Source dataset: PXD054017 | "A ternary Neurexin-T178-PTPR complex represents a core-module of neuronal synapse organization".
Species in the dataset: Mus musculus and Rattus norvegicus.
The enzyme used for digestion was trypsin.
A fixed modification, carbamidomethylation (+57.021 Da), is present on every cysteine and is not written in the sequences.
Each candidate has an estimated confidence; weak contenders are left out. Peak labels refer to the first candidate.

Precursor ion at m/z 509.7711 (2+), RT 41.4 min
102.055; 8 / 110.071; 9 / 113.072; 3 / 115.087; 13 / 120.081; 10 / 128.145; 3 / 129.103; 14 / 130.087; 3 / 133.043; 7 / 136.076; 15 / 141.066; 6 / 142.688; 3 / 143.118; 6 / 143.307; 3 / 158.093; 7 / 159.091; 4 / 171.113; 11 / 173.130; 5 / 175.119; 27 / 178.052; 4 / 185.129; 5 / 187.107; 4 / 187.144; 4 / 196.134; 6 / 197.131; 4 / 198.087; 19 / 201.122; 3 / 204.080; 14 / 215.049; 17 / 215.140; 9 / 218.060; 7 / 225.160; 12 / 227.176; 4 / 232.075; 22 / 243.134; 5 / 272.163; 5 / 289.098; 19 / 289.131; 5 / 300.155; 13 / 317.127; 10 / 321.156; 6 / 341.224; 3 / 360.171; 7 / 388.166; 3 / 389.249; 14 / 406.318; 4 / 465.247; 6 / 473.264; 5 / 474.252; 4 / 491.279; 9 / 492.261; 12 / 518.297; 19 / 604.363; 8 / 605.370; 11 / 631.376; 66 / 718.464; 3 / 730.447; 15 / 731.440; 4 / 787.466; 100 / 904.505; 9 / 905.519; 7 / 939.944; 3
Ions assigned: 787.466 [y7]; 631.376 [y5]; 175.119 [y1]; 232.075 [b2]; 518.297 [y4]; 289.098 [b3]; 730.447 [y6]; 389.249 [y3]; 204.080 [a2]; 317.127 [internal CGV]; 215.140 [internal TI]; 102.055 [imm. E]; 218.060 [internal CG]; 133.043 [imm. C(cam)]; 158.093 [y1-NH3]; 360.171 [a4]; 465.247 [y8-H2O 2+]; 243.134 [internal LE]; 474.252 [y8 2+]; 187.144 [internal TI-CO]; 388.166 [b4]
Possible identities:
#1 ACGVLETIR - 99%
Modified residues: only the fixed ones; Molecular formula: C42H75N13O14S; Mass error: -0.1 ppm; Explained intensity: 56%; Bond coverage: 7 of 8; Neutral mass: 1017.528 Da; Order taken from the database: T7-I8